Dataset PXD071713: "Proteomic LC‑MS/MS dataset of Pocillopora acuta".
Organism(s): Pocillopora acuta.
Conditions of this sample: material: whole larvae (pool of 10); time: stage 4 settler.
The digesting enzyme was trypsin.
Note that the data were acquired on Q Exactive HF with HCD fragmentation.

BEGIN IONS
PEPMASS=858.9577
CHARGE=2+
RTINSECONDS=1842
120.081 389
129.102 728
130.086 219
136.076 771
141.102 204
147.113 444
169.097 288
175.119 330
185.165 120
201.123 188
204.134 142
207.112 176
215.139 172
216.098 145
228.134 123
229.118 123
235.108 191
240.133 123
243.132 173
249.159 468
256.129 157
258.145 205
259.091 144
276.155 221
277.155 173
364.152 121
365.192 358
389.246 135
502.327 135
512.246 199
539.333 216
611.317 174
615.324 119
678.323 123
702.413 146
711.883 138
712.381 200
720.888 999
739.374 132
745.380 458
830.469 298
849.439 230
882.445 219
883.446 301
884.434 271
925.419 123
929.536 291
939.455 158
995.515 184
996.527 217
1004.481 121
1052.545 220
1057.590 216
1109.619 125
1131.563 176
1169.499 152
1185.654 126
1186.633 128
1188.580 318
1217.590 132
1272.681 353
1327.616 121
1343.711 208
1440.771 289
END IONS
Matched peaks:
147.113	y1 +K
276.155	y2 +E
389.246	y3 +I
502.327	y4 +L
702.413	y6 +AE
830.469	y7 +Q
929.536	y8 +V
1057.590	y9 +Q
1185.654	y10 +Q
1272.681	y11 +S
1343.711	y12 +A
1440.771	y13 +P
720.888	y13++
277.155	b2 +YL
129.102	y1-H2O
130.086	y1-NH3
258.145	y2-H2O
711.883	y13-H2O++
712.381	y13-NH3++
249.159	a2
141.102	int PA-CO
169.097	int PA
215.139	int EL-CO
216.098	int SQ
228.134	int QV
243.132	int EL
256.129	int PAS
512.246	int PASQQ
611.317	int PASQQV
136.076	imm(Y)
Top hit: YLPASQQVQAELIEK (confident)
Mods: none
Bond coverage: 12 of 14
Order not shown by the fragments: Y1-L2, A10-E11